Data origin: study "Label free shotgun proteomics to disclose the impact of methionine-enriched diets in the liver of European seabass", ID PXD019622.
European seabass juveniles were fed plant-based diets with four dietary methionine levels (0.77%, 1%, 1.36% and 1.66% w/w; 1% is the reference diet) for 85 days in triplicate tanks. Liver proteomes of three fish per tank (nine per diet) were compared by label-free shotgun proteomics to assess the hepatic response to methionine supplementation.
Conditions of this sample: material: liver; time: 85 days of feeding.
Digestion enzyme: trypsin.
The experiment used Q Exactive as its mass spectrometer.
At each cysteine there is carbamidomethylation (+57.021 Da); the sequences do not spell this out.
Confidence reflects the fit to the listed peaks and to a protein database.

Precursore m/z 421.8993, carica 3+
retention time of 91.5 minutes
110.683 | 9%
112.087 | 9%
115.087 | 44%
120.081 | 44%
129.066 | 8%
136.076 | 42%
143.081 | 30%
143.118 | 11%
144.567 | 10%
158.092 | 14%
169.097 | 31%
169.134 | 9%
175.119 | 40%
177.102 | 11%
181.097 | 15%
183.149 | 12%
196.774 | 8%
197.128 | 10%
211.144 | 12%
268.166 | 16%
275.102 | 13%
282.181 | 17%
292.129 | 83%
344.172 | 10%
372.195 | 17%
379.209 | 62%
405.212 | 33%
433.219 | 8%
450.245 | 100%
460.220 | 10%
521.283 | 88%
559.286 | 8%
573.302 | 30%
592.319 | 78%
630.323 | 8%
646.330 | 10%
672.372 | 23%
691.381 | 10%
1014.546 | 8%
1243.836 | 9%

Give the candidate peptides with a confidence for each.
{"YQIPAVAAAGFR": "near certain, 99%"}

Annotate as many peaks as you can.
175.119 → y1+ +R
379.209 → y3+ +GF
450.245 → y4+ +A
521.283 → y5+ +A
592.319 → y6+ +A
691.381 → y7+ +V
292.129 → b2+ +YQ
405.212 → b3+ +I
573.302 → b5+ +PA
672.372 → b6+ +V
158.092 → y1-NH3+
433.219 → y4-NH3+
275.102 → b2-NH3+
115.087 → int AA-CO
129.066 → int AG
143.081 → int AA
169.097 → int PA
183.149 → int IP-CO
211.144 → int IP
268.166 → int PAV
282.181 → int IPA
112.087 → imm. R-NH3
120.081 → imm. F
136.076 → imm. Y

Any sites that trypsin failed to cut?
None.